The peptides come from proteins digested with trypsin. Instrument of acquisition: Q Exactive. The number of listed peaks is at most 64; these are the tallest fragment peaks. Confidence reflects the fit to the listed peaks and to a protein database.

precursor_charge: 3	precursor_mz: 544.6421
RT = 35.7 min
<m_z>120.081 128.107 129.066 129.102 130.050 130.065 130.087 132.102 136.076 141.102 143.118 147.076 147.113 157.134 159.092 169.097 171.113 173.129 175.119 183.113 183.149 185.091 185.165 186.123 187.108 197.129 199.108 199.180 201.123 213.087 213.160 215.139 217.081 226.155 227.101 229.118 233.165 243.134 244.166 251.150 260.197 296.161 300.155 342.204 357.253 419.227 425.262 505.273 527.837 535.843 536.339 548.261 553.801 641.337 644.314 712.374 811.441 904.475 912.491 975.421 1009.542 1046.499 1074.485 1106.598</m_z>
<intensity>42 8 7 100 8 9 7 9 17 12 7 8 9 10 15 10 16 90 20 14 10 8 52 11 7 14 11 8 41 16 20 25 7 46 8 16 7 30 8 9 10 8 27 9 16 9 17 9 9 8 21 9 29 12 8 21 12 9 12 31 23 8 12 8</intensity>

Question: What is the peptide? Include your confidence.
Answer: VIEIAPPTVATDLHR, high, 99%

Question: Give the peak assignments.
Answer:
- y1, 175.119
- a2, 185.165
- b2, 213.160
- internal PPT, 296.161
- b3, 342.204
- y3, 425.262
- y9^2+, 505.273
- y10^2+, 553.801
- y5, 641.337
- y6, 712.374
- y7, 811.441
- y8, 912.491
- y9, 1009.542
- y10, 1106.598